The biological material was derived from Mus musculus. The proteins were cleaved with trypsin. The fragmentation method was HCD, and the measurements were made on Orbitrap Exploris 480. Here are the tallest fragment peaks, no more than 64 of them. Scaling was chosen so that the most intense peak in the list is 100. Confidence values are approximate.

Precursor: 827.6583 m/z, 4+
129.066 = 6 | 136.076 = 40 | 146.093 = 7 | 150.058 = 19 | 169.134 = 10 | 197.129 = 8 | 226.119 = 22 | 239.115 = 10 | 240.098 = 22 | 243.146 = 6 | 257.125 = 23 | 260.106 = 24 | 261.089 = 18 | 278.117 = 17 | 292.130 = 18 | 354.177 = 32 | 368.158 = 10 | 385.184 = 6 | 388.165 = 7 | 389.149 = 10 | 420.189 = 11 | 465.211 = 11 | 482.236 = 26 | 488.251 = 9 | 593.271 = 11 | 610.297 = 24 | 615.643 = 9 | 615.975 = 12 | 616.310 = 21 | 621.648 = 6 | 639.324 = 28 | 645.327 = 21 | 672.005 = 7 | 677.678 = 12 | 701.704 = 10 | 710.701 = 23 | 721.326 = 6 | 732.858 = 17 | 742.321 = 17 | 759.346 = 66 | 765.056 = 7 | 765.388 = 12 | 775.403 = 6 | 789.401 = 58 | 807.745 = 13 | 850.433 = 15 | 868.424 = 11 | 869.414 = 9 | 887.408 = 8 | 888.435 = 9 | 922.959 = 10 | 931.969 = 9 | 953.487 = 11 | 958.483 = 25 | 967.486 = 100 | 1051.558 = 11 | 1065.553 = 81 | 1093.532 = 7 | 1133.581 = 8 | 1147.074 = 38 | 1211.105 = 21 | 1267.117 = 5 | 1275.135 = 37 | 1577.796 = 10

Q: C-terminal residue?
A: Methionine, symbol M.

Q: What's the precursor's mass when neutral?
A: Using (m/z − 1.00728) × 4, the mass is 3306.604 Da.

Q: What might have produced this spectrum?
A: RPTEQQQPQPHHIPTSAPVYQQPQQQQM (prob. 99%)

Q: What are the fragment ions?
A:
136.08	imm Y
150.06	y1
169.13	PV-CO internal
197.13	PV internal
226.12	QP internal
257.13	QQ internal
260.11	y2-H2O
261.09	y2-NH3
278.12	y2
292.13	YQ internal
354.18	QQP internal
385.18	QQQ internal
388.17	y3-H2O
389.15	y3-NH3
420.19	YQQ internal
482.24	QQQP internal
488.25	PVYQ internal
610.30	PQQQQ internal
616.31	PVYQQ internal
621.65	b16³⁺
645.33	b17³⁺
677.68	b18³⁺
710.70	b19³⁺
732.86	b12²⁺
742.32	y6-NH3
759.35	y6
765.06	b20³⁺
765.39	b20³⁺ 13C
789.40	b13²⁺
807.75	b21³⁺
850.43	b22³⁺
868.42	b7
887.41	y7
922.96	b16-H2O²⁺
931.97	b16²⁺
958.48	b17-H2O²⁺
967.49	b17²⁺
1065.55	b19²⁺
1093.53	b9
1147.07	b20²⁺
1211.11	b21²⁺
1275.14	b22²⁺
1577.80	b13

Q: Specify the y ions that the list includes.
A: y1, y2, y6 and y7.

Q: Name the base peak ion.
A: At m/z 967.486 the ion is b17²⁺, which denotes the first 17 residues (RPTEQQQPQPHHIPTSA), charge 2+.